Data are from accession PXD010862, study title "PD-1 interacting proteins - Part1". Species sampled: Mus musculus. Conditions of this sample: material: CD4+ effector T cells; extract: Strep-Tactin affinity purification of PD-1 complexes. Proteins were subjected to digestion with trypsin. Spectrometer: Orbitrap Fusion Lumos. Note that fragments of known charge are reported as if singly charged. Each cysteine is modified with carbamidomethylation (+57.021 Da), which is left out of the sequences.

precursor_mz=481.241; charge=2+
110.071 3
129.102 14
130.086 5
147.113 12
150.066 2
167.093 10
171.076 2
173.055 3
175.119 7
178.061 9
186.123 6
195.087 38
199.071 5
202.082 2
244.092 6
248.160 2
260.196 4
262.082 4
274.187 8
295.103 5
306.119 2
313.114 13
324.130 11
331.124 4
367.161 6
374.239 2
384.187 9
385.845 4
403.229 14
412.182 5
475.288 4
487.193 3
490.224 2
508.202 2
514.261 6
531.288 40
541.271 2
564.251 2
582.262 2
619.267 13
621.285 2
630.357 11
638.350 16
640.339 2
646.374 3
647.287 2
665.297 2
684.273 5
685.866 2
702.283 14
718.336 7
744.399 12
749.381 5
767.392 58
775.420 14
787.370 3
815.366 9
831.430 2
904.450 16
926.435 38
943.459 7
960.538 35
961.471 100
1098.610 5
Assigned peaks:
147.113: y_1
260.196: y_2
374.239: y_3
475.288: y_4
638.350: y_5
767.392: y_6
904.450: y_7
195.087: b_2
324.130: b_3
487.193: b_4
702.283: b_6
815.366: b_7
129.102: y_1-H2O
130.086: y_1-NH3
749.381: y_6-H2O
306.119: b_3-H2O
684.273: b_6-H2O
167.093: a_2
787.370: a_7
961.471: parent
508.202: internal EYTN
110.071: imm(H)
Putative peptide: GHEYTNIK (confidence 99%)
Calculated monoisotopic mass: 960.4665 Da
Bond coverage: 7 of 7
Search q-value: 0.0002
Protein match: Tyrosine-protein phosphatase non-receptor type 11 (Ptpn11, P35235)
Position in protein: 539-546
Precursor neutral mass: 960.467 Da
Residues whose order the peaks leave open: none